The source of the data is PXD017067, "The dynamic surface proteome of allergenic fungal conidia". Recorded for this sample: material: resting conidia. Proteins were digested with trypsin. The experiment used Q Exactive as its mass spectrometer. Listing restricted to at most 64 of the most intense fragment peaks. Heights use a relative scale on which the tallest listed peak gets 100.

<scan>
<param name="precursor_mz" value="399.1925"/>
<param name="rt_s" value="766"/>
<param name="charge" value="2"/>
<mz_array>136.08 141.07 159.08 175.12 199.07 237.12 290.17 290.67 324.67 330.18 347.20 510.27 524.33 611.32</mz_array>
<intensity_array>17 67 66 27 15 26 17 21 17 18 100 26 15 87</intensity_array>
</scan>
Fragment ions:
y1: 175.12
y3: 347.20
y4: 510.27
y5: 611.32
y3-NH3: 330.18
a2: 159.08
imm(Y): 136.08
Sequence: GETYTAR
Conf.: 0.99
Mods: none
Error: -1.4 ppm
Intensity explained: 66%
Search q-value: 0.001
Protein match: Thioredoxin reductase, putative (AFUA_5G03540, Q4WEM5)
Residues: 125-131
Neutral mass: 796.370 Da
Peptide ends: one end was not made by the enzyme
Order not shown by the fragments: G1-E2, T5-A6